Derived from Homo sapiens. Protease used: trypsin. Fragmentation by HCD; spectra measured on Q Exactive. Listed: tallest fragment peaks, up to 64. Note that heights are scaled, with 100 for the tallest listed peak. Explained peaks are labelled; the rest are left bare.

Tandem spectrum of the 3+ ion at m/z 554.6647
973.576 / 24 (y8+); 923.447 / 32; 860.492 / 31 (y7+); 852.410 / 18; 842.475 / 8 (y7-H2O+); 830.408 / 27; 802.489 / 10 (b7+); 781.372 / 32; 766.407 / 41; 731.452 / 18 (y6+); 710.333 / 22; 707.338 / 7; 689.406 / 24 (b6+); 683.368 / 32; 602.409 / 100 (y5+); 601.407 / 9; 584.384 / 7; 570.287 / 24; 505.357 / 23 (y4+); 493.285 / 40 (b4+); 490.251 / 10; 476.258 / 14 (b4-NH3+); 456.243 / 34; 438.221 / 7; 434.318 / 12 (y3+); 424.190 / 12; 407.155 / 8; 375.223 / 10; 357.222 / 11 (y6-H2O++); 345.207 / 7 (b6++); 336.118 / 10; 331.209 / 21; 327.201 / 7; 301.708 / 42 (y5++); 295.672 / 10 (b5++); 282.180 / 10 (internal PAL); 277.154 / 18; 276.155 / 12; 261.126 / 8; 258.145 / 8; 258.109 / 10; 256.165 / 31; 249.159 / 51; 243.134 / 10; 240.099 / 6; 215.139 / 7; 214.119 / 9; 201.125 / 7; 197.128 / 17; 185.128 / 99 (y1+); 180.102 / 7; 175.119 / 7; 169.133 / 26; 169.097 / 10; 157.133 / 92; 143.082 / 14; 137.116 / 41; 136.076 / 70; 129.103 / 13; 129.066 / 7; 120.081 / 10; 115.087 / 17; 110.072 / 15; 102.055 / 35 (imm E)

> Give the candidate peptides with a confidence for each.
K[Label:13C(6)15N(2)]VEQPVIEEPALK[Label:13C(6)15N(2)]R[Label:13C(6)15N(4)] (near certain)